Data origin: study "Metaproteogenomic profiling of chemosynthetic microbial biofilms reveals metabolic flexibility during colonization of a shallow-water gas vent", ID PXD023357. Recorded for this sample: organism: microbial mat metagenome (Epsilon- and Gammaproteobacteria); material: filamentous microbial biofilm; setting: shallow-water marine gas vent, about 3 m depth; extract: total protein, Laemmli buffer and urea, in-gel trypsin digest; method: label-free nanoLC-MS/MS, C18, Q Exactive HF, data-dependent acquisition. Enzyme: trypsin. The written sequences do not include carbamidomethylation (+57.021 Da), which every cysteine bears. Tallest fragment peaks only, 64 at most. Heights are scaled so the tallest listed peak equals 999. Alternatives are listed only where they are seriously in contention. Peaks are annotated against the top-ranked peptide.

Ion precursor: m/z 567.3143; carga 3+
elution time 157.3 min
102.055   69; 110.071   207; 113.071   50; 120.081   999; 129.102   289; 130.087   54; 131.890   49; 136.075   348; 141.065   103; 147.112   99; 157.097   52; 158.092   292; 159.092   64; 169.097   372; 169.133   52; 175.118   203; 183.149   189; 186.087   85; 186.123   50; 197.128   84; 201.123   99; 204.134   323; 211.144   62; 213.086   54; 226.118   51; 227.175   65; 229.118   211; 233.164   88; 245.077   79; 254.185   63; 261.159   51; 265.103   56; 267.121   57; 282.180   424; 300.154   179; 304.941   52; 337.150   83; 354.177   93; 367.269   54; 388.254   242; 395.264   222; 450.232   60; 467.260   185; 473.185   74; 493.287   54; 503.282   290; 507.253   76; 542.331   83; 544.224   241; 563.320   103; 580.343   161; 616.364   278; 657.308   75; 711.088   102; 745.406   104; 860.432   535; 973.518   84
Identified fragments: [(147.112, "y1"), (204.134, "y2"), (388.254, "y4"), (503.282, "y5"), (616.364, "y6"), (745.406, "y7"), (860.432, "y8"), (973.518, "y9"), (186.087, "b2"), (354.177, "b4"), (467.260, "b5"), (580.343, "b6"), (129.102, "y1-H2O"), (130.087, "y1-NH3"), (186.123, "y2-H2O"), (337.150, "b4-NH3"), (450.232, "b5-NH3"), (563.320, "b6-NH3"), (158.092, "a2"), (169.097, "int(AP)"), (201.123, "int(ID-CO)"), (227.175, "int(II)"), (229.118, "int(ID)"), (233.164, "int(IF-CO)"), (245.077, "int(DE)"), (261.159, "int(IF)"), (282.180, "int(PAI)"), (300.154, "int(IDA)"), (395.264, "int(PAII)"), (473.185, "int(DEID)"), (542.331, "int(PAIIF)"), (102.055, "imm. E"), (120.081, "imm. F")]
Peptide: NAPAIIFIDEIDAIGK
Estimated confidence: near certain, 99%
PTMs: none
Calculated mass: 1698.9192 Da
Error: +1.1 ppm
Matched intensity: 73%
Bonds covered: 12 of 15
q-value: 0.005
Measured neutral mass: 1698.921 Da